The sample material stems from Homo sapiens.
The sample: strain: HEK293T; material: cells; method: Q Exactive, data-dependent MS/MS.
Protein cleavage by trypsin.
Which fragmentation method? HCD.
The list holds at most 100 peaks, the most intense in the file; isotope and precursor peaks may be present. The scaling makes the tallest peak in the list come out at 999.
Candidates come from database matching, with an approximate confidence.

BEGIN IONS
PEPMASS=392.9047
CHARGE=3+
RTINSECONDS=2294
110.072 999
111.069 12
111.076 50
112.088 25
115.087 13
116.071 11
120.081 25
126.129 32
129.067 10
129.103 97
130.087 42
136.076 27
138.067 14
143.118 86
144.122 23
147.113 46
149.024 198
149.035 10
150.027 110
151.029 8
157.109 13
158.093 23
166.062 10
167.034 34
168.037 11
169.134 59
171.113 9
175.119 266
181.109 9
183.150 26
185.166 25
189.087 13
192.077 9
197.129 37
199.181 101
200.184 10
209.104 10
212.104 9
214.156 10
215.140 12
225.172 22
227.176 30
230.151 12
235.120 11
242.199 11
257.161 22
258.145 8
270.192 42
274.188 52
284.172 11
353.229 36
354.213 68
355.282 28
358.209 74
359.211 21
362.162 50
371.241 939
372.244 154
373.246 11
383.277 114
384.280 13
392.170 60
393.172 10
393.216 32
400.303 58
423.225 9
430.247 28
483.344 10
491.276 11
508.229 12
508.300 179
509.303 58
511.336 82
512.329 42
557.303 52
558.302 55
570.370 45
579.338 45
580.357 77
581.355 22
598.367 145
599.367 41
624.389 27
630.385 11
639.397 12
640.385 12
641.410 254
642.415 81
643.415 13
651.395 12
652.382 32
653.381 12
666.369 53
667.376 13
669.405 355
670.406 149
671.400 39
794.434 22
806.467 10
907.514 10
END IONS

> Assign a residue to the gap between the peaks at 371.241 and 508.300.
Gap of 137.059 observed, consistent with residue mass 137.059 for histidine (H).

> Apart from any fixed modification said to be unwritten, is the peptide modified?
No, none.

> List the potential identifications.
RLLQSAHPVR - 0.99

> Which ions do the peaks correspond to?
y1 = 175.119 | y2 = 274.188 | y3 = 371.241 | y4 = 508.300 | y5 = 579.338 | y6 = 666.369 | y7 = 794.434 | y8 = 907.514 | b2 = 270.192 | b3 = 383.277 | b4 = 511.336 | b5 = 598.367 | b6 = 669.405 | b7 = 806.467 | y1-18 = 157.109 | y1-17 = 158.093 | y2-17 = 257.161 | y3-18 = 353.229 | y3-17 = 354.213 | y4-17 = 491.276 | b5-18 = 580.357 | b6-18 = 651.395 | b6-17 = 652.382 | a2 = 242.199 | a3 = 355.282 | a4 = 483.344 | a5 = 570.370 | a6 = 641.410 | PV-28 internal = 169.134 | AH-28 internal = 181.109 | PV internal = 197.129 | LL-28 internal = 199.181 | AH internal = 209.104 | LL internal = 227.176 | HP internal = 235.120 | Imm-H = 110.072 | Imm-R-17 = 112.088 | Imm-H M+1 = 111.076 | LL-28 internal M+1 = 200.184 | y3 M+1 = 372.244 | y3 M+2 = 373.246 | b3 M+1 = 384.280 | y4 M+1 = 509.303 | b5-18 M+1 = 581.355 | b5 M+1 = 599.367 | a6 M+1 = 642.415 | a6 M+2 = 643.415 | b6-17 M+1 = 653.381 | y6 M+1 = 667.376 | b6 M+1 = 670.406

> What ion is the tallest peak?
You are looking at Imm-H at m/z 110.072, which corresponds to the immonium ion of histidine.